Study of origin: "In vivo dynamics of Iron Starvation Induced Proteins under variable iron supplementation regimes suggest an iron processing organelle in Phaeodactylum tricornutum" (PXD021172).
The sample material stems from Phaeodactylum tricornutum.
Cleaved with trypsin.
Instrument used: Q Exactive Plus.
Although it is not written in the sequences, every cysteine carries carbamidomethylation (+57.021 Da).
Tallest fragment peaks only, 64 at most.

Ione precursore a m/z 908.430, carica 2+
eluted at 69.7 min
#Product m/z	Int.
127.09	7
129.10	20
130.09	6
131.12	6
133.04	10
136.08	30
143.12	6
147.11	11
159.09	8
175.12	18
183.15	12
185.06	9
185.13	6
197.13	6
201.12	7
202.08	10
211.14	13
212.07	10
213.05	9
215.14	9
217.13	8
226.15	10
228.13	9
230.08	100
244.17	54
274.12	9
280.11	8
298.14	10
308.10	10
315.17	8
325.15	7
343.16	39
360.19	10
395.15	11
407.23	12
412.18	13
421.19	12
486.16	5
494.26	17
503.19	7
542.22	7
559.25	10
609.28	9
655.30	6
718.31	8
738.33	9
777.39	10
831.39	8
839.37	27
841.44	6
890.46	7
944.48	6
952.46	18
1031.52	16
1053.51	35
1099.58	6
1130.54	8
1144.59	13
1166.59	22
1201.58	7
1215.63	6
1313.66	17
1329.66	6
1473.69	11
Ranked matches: {"DNLCFLTLTEDSYPK": "confident, 99%"}
Modified residues: only the fixed ones
Calculated mass: 1814.8397 Da
Intensity explained: 68%
Bond coverage: 13 of 14
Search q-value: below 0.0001
Protein match: Vesicle-trafficking protein SEC22b (SybE, B7FR63)
Measured neutral mass: 1814.845 Da
Residues the ladder does not order: D1-N2
Identified fragments:
ion	m/z
b2	230.08
y2	244.17
b3	343.16
y9	1053.51
Y immonium	136.08
y7	839.37
y10	1166.59
y1-18	129.10
y8	952.46
y4	494.26
y11	1313.66
y3	407.23
internal LCF	421.19
y1	147.11
y12	1473.69
C(cam) immonium	133.04
y2-18	226.15
b2-18	212.07
internal CF	308.10
a2	202.08
y5	609.28
y6	738.33
internal LC	274.12
internal LT	215.14
internal NL	228.13
b2-17	213.05
a3	315.17
internal CF-28	280.11
b3-18	325.15
b4	503.19
y1-17	130.09
internal LT-18	197.13
b4-17	486.16